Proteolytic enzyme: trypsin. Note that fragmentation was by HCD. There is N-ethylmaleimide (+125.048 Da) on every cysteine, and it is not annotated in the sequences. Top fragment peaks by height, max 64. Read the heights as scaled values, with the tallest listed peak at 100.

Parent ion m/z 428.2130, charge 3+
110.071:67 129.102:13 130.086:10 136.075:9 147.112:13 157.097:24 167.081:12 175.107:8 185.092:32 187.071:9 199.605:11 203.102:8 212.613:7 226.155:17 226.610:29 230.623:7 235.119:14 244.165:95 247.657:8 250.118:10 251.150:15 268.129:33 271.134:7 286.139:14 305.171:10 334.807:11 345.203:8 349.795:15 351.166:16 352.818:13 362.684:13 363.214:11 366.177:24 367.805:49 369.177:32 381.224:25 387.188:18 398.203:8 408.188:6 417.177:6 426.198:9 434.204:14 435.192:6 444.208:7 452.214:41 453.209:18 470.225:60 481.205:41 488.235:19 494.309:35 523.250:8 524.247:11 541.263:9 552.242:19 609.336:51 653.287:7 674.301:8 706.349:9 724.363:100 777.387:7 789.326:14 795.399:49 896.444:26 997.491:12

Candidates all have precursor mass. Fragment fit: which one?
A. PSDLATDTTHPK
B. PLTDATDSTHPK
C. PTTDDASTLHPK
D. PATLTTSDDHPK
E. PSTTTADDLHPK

Answer: E (PSTTTADDLHPK). Matched ions (b and y): 4 for A, 3 for B, 6 for C, 3 for D and 19 for E.

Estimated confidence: confident
Ion assignments:
- 110.071: immonium H
- 129.102: y1-H2O+
- 130.086: y1-NH3+
- 147.112: y1+
- 157.097: a2+
- 167.081: b2-H2O+
- 175.107: internal TT-CO
- 185.092: b2+
- 187.071: internal AD
- 203.102: internal TT
- 226.155: y2-H2O+
- 235.119: internal HP
- 244.165: y2+
- 247.657: y4++
- 251.150: internal LH
- 268.129: b3-H2O+
- 286.139: b3+
- 305.171: y5++
- 362.684: y6++
- 363.214: y3-H2O+
- 366.177: internal DLH
- 369.177: b4-H2O+
- 381.224: y3+
- 387.188: b4+
- 398.203: y7++
- 470.225: b5-H2O+
- 481.205: internal DDLH
- 488.235: b5+
- 494.309: y4+
- 541.263: b6-H2O+
- 609.336: y5+
- 674.301: b7+
- 706.349: y6-H2O+
- 724.363: y6+
- 777.387: y7-H2O+
- 789.326: b8+
- 795.399: y7+
- 896.444: y8+
- 997.491: y9+